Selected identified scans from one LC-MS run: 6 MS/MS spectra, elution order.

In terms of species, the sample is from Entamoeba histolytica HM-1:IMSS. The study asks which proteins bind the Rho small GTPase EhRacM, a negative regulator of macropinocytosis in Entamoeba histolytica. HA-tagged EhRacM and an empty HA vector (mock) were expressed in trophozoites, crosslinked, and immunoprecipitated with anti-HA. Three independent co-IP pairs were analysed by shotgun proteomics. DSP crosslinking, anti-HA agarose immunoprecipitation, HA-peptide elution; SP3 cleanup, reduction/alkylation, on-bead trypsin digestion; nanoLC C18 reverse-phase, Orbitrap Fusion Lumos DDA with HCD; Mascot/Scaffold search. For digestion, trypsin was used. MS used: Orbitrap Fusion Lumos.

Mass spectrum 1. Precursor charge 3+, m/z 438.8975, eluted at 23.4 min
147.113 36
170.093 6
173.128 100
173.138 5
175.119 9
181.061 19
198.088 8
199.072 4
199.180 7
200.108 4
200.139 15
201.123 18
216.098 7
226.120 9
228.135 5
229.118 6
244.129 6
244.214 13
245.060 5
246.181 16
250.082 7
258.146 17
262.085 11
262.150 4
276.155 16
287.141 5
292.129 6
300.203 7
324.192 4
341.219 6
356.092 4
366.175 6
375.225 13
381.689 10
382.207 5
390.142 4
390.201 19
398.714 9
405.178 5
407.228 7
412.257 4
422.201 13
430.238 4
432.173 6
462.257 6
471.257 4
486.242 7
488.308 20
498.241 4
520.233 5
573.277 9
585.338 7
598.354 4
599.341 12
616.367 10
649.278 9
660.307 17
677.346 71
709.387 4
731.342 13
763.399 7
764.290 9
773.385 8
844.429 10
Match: DKNILASSSHSR (confidence 90%)
Precursor error: +1.4 ppm | Bond coverage: 9 of 11 | Source protein: WD repeat-containing protein (EHI_006060, C4M2P0) | Protein's organism: Entamoeba histolytica | Residues the ladder does not order: D1-K2, N3-I4
Explained peaks:
175.119	y1
200.108	y3^2+
226.120	b2-18
244.129	b2
262.150	y2
287.141	y5^2+
366.175	y7^2+
471.257	b4
486.242	y4
573.277	y5
660.307	y6
731.342	y7
844.429	y8
Looks chimeric with: NM[+15.9949]QLVEK/2 at m/z 439.23, with y1 147.113, b2 262.085, y2 276.155, y3 375.225, b3 390.142, y4 488.308, y5 616.367, y6 763.399

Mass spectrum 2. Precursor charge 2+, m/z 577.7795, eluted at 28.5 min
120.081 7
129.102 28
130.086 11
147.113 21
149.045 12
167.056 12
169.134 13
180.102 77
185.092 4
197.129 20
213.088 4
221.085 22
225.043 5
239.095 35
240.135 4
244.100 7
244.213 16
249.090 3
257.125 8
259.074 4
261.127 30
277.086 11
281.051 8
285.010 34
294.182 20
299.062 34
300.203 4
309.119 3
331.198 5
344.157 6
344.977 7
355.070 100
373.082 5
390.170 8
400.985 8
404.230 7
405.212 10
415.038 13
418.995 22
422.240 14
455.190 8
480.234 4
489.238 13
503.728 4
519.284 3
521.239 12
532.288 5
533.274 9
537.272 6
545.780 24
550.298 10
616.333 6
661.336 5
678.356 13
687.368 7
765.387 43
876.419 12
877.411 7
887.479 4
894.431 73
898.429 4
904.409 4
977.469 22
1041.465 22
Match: IM[+15.9949]ESQQQFK (confidence 99%)
Precursor error: +0.6 ppm | Bond coverage: 8 of 8 | Source protein: RhoGAP domain containing protein (EHI_182930, C4LV70) | Protein's organism: Entamoeba histolytica | Residues the ladder does not order: none
Explained peaks:
120.081	immonium F
129.102	y1-18
130.086	y1-17
147.113	y1
197.129	b2-64
261.127	b2
294.182	y2
344.157	internal SQQ
390.170	b3
404.230	y3-18
405.212	y3-17
422.240	y3
489.238	y8-64^2+
521.239	y8^2+
532.288	y4-18
533.274	y4-17
545.780	precursor-64^2+
550.298	y4
661.336	y5-17
678.356	y5
765.387	y6
876.419	y7-18
877.411	y7-17
894.431	y7
977.469	y8-64
1041.465	y8

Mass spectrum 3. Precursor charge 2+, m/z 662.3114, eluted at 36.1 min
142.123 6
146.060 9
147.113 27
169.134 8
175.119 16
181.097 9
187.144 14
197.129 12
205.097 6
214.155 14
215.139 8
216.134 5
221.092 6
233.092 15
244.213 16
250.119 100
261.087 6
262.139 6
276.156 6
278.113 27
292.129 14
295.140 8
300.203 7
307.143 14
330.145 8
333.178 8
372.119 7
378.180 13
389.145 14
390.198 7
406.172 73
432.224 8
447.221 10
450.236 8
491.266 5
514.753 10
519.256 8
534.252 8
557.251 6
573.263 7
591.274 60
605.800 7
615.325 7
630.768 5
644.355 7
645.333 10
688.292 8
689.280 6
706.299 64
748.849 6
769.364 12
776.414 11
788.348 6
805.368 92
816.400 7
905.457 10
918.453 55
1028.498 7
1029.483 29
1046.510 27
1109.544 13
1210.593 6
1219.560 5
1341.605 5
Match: NYQIVDGSGNEK (confidence 99%)
Precursor error: -1.5 ppm | Bond coverage: 10 of 11 | Source protein: Ribosome biogenesis protein, putative (EHI_175090, C4LZN4) | Protein's organism: Entamoeba histolytica | Residues the ladder does not order: N1-Y2
Explained peaks:
147.113	y1
250.119	a2
261.087	b2-17
276.156	y2
278.113	b2
292.129	internal YQ
378.180	a3
389.145	b3-17
390.198	y3
406.172	b3
447.221	y4
514.753	y10-18^2+
519.256	b4
534.252	y5
573.263	y6-18
591.274	y6
688.292	y7-18
689.280	y7-17
706.299	y7
788.348	y8-17
805.368	y8
918.453	y9
1028.498	y10-18
1029.483	y10-17
1046.510	y10
Looks chimeric with: KGYTPVLDC[+57.0215]HTSHIAC[+57.0215]K/3 at m/z 662.99, with y2 307.143, b4 450.236, y4 491.266, y7 816.400, y11 1341.605

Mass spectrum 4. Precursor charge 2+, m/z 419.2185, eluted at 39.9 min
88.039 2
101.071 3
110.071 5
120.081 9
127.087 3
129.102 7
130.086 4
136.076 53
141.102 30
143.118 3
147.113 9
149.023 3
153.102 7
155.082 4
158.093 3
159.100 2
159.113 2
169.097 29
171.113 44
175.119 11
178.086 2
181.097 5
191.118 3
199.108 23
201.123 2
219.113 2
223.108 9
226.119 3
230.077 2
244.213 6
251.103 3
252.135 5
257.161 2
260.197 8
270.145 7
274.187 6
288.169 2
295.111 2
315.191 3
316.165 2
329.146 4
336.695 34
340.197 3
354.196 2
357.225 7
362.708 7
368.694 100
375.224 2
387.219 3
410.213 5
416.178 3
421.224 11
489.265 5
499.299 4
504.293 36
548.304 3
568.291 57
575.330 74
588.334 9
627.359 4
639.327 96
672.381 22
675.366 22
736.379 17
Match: TPAFM[+15.9949]VR (confidence 99%)
Precursor error: +1.2 ppm | Bond coverage: 6 of 6 | Source protein: Phosphoglucomutase/phosphomannomutase family protein (EHI_185280, C4M3Z6) | Protein's organism: Entamoeba histolytica | Residues the ladder does not order: none
Explained peaks:
120.081	immonium F
141.102	internal PA-28
158.093	y1-17
169.097	internal PA
171.113	a2
175.119	y1
181.097	b2-18
191.118	internal AF-28
199.108	b2
219.113	internal AF
252.135	b3-18
257.161	y2-17
270.145	b3
274.187	y2
295.111	internal FM[+15.9949]
316.165	internal PAF
336.695	y6-64^2+
357.225	y3-64
368.694	y6^2+
387.219	precursor-64^2+
410.213	precursor-18^2+
421.224	y3
504.293	y4-64
568.291	y4
575.330	y5-64
639.327	y5
672.381	y6-64
736.379	y6

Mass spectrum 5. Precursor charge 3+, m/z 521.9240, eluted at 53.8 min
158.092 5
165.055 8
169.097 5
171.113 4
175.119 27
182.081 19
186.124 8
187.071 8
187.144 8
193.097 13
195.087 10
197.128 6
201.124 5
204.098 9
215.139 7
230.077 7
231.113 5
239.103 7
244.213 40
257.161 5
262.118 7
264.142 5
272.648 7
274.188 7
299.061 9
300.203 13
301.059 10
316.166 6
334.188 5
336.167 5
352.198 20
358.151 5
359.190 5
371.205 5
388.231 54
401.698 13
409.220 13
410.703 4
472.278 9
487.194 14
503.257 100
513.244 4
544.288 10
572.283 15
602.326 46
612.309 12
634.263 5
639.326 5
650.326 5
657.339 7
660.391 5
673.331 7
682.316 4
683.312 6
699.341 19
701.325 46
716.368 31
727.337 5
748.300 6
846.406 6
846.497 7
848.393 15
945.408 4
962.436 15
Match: TLHGYEFNVDNVR (confidence 99%)
Precursor error: +1.5 ppm | Bond coverage: 11 of 12 | Source protein: CCT-theta (EHI_140600, C4M3N2) | Protein's organism: Entamoeba histolytica | Residues the ladder does not order: T1-L2
Explained peaks:
158.092	y1-17
175.119	y1
187.144	a2
195.087	internal HG
197.128	b2-18
215.139	b2
230.077	internal DN
257.161	y2-17
262.118	internal FN
274.188	y2
334.188	b3-18
352.198	b3
358.151	internal HGY
371.205	y3-17
388.231	y3
409.220	b4
487.194	internal HGYE
503.257	y4
544.288	a5
572.283	b5
602.326	y5
673.331	a6
683.312	b6-18
699.341	y6-17
701.325	b6
716.368	y6
846.406	y7-17
848.393	b7
945.408	b8-17
962.436	b8

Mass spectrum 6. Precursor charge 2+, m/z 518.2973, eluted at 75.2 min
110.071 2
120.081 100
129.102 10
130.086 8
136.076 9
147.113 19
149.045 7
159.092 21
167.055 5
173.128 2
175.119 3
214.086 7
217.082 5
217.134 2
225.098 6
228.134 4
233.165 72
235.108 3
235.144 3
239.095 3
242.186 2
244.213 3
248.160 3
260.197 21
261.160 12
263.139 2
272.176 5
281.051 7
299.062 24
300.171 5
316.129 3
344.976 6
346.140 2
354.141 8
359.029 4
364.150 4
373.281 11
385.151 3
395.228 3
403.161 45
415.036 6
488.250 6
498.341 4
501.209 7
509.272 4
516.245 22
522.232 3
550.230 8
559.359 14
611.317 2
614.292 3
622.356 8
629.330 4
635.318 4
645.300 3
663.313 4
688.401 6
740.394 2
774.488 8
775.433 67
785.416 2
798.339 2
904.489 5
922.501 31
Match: LFSEWILK (confidence 99%)
Precursor error: -0.0 ppm | Bond coverage: 7 of 7 | Source protein: Aminoacyl-histidine dipeptidase, putative (EHI_127280, C4LX00) | Protein's organism: Entamoeba histolytica | Residues the ladder does not order: none
Explained peaks:
120.081	immonium F
129.102	y1-18
130.086	y1-17
147.113	y1
159.092	immonium W
217.082	internal SE
233.165	a2
235.108	internal FS
242.186	y2-18
260.197	y2
261.160	b2
272.176	internal WI-28
300.171	internal WI
316.129	internal EW
346.140	internal FSE-18
364.150	internal FSE
373.281	y3
385.151	internal SEW-18
403.161	internal SEW
516.245	internal SEWI
550.230	internal FSEW
559.359	y4
635.318	a5
645.300	b5-18
663.313	b5
688.401	y5
775.433	y6
904.489	y7-18
922.501	y7